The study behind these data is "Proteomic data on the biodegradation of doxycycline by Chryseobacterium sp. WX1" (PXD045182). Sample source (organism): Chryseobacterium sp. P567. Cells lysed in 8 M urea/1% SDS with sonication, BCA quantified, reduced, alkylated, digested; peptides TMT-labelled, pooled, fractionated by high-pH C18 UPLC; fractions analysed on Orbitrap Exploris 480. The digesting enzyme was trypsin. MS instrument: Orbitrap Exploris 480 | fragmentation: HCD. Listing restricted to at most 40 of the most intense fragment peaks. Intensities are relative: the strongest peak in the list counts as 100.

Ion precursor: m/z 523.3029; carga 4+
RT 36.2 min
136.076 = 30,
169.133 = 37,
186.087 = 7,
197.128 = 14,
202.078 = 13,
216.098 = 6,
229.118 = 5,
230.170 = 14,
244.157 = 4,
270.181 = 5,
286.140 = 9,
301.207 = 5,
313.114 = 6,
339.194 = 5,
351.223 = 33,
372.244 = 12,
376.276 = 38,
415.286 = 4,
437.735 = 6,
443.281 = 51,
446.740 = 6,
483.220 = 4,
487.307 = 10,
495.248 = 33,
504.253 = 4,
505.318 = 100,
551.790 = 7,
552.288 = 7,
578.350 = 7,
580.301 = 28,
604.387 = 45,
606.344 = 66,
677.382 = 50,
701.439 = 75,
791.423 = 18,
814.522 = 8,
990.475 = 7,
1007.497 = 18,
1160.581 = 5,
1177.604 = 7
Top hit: [TMT6plex]-AAAYANTDLGVLPVEK[TMT6plex]
Estimated confidence: 0.99
Mods: a TMT 6/10/11-plex tag on the N-terminus and a TMT 6/10/11-plex tag on K16
Calculated monoisotopic mass: 2089.1825 Da
Error: -0.0 ppm
Cleavages seen: 13 of 15
Neutral mass: 2089.182 Da
Residues whose order the peaks leave open: T7-D8, L9-G10
What each peak is: Imm-Y (136.076), int PV-CO (169.133), int AN (186.087), int PV (197.128), int NT (216.098), int DL (229.118), intact tag (230.170), y2-H2O^2+ (244.157), int LGV (270.181), int DLG (286.140), b1 (301.207), y4^2+ (351.223), b2 (372.244), y1 (376.276), a3 (415.286), b3 (443.281), y2-H2O (487.307), y2 (505.318), a4 (578.350), y3 (604.387), b4 (606.344), b5 (677.382), y4 (701.439), b6 (791.423), y5 (814.522), b8-NH3 (990.475), b8 (1007.497), b10-NH3 (1160.581), b10 (1177.604)